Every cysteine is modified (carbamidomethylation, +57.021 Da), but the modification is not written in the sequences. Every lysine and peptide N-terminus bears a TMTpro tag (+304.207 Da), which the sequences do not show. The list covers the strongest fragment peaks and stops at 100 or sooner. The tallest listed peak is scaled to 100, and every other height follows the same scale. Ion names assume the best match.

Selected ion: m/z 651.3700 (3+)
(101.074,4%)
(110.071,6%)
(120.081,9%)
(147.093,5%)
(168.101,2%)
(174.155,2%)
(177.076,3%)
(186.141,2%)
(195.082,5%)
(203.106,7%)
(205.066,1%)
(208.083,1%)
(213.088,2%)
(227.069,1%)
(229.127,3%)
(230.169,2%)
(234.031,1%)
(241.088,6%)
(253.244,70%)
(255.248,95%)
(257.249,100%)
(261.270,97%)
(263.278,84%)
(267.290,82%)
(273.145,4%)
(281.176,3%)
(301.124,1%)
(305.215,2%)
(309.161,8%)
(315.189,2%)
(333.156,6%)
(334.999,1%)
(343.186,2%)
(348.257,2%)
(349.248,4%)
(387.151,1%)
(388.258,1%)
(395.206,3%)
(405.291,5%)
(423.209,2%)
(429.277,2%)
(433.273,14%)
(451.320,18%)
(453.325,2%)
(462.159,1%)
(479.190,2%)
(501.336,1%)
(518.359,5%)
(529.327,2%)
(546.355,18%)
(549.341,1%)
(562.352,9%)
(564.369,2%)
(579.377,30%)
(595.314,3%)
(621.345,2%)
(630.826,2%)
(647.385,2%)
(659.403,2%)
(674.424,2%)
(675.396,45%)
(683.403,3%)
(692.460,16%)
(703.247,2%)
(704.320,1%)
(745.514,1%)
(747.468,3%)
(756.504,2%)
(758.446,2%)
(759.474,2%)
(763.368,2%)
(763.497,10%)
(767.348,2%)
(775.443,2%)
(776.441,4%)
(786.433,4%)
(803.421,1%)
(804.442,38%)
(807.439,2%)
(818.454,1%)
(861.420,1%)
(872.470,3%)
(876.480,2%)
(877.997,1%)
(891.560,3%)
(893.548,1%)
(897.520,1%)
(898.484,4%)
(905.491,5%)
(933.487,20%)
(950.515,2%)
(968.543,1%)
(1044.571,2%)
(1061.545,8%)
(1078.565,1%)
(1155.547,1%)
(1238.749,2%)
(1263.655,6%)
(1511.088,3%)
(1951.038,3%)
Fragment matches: 451.320: y(1)+ +K; 579.377: y(2)+ +Q; 692.460: y(3)+ +L; 763.497: y(4)+ +A; 891.560: y(5)+ +Q; 433.273: b(1)+ +Q; 546.355: b(2)+ +L; 675.396: b(3)+ +E; 804.442: b(4)+ +E; 933.487: b(5)+ +E; 1061.545: b(6)+ +Q; 562.352: y(2)-NH3+; 529.327: b(2)-NH3+; 786.433: b(4)-H2O+; 518.359: a(2)+; 905.491: a(5)+; 387.151: internal-EEQ; 305.215: whole tag
Putative IDs:
* QLEEEQQALQK [99%]
Mods: only the fixed ones; Elemental formula: C72[13C]14H144N18[15N]4O28; Calculated mass: 1951.0872 Da; Precursor error: +0.5 ppm; Backbone bonds with an ion: 10 of 10; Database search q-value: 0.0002

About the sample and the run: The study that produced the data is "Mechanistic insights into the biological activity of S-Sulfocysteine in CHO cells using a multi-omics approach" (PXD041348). The sample analysed here came from Cricetulus griseus. Recorded for this sample: run type: fraction series; strain: CHO-K1 GS; material: cells; extract: tryptic peptides, high pH reversed-phase fraction; fraction: fraction 2. Cleaved with trypsin. Source instrument: timsTOF Pro.